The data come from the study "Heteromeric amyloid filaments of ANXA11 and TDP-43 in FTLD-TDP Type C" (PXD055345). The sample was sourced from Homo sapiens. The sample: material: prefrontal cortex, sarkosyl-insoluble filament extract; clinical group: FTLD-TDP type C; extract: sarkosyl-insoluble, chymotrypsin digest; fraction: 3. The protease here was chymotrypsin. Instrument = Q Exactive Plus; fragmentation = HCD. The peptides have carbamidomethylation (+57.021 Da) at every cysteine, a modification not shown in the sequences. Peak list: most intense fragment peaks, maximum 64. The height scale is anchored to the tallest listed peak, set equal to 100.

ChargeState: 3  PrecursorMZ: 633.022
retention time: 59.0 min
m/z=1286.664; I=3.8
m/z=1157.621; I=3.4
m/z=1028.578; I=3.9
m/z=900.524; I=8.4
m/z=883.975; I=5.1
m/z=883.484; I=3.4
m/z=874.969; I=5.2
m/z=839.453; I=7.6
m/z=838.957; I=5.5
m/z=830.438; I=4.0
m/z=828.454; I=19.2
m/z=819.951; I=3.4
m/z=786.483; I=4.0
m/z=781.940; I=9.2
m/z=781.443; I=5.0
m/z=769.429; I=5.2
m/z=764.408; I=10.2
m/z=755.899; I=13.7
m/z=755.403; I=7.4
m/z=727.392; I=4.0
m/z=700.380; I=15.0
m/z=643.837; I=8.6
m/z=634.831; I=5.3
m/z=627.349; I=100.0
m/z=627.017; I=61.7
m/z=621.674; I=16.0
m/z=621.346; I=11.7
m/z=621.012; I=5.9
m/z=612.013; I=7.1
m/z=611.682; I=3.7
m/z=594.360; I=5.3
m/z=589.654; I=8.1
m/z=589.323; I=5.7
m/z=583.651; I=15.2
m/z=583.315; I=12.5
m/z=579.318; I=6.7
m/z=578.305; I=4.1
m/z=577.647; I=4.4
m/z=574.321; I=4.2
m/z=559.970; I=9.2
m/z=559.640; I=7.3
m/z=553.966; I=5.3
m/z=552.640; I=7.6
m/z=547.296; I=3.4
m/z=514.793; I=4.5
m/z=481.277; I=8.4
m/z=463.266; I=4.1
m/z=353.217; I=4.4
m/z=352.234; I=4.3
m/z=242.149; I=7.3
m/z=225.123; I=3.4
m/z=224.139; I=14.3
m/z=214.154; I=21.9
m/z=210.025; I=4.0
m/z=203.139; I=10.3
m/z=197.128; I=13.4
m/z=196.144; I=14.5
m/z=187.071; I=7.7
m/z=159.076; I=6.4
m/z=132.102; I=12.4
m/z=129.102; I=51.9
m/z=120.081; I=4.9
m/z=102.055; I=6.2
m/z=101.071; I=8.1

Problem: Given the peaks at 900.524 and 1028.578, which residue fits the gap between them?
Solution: The observed gap, 128.054, agrees with the residue mass of glutamine (Q), 128.059.

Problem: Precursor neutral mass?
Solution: First m/z − 1.00728, then × 3: 1896.044 Da.

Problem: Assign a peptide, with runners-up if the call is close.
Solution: QLKQLEEQNARLKDAL
Estimated confidence: 99%

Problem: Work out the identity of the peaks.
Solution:
101.071  a1
102.055  imm E
132.102  y1
159.076  DA-CO internal
187.071  DA internal
203.139  y2
214.154  a2
224.139  b2-H2O
225.123  b2-NH3
242.149  b2
352.234  b3-H2O
353.217  b3-NH3
481.277  b4-NH3
514.793  y9++
552.640  y14+++
579.318  y10++
594.360  b5-NH3
627.017  parent-H2O+++
627.349  parent-NH3+++
634.831  y11-H2O++
643.837  y11++
700.380  y12++
755.403  y13-H2O++
755.899  y13-NH3++
764.408  y13++
781.443  b13-H2O++
781.940  b13-NH3++
786.483  y7
819.951  y14-NH3++
828.454  y14++
838.957  b14-H2O++
839.453  b14-NH3++
874.969  b15-NH3++
883.484  b15++
900.524  y8
1028.578  y9
1157.621  y10
1286.664  y11